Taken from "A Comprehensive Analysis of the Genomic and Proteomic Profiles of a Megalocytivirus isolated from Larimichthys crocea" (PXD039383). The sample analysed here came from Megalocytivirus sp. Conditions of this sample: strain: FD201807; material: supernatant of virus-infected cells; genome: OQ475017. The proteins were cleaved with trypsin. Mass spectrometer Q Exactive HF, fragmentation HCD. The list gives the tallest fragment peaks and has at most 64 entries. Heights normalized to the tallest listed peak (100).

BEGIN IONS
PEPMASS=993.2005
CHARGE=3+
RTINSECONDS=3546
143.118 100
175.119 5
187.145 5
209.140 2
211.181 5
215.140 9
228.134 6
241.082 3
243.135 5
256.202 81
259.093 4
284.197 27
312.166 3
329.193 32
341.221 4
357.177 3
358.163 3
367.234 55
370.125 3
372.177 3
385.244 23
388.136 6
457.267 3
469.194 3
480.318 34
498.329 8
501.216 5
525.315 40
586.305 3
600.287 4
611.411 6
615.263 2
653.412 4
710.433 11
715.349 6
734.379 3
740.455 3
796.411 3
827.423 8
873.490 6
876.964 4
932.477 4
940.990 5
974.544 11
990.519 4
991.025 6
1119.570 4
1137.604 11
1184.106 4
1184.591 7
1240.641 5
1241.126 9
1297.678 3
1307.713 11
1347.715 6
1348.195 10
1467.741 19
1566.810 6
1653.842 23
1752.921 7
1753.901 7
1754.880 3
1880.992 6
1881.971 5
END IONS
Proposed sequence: [+57.0215]-IITILEEEVQVSVC[+57.0215]GLYTYGKPVPGR [medium, 70%] or something unlisted [very low, 30%]
Precursor neutral mass: 2976.580 Da
Interpreted peaks: a1+ (143.118) | a2+ (256.202) | b3-H2O+ (367.234) | y5+ (525.315) | b4-H2O+ (480.318) | y3+ (329.193) | b2+ (284.197) | y15+ (1653.842) | b3+ (385.244) | y13+ (1467.741) | y10+ (1137.604) | y7+ (710.433) | y9+ (974.544) | y12+ (1307.713) | internal IT (215.140) | y15++ (827.423) | b4+ (498.329) | y16+ (1752.921) | y8+ (873.490) | internal VQ (228.134) | y24++ (1347.715) | y18++ iso1 (991.025) | b5+ (611.411) | y14+ (1566.810) | y17+ (1880.992) | internal EEE (388.136) | y17++ (940.990) | internal IT-CO (187.145) | y22++ (1240.641) | internal LEEE (501.216) | internal LE (243.135) | y1+ (175.119) | y17-NH3++ (932.477) | internal EE (259.093) | y16++ (876.964) | y21++ (1184.106) | y20++ (1119.570) | y18++ (990.519) | y6+ (653.412) | internal EVQ (357.177) | b6+ (740.455) | internal TILE (457.267) | internal EEV (358.163) | y13++ (734.379) | y3-NH3+ (312.166) | internal EEE-H2O (370.125) | internal LEE (372.177) | internal EE-H2O (241.082)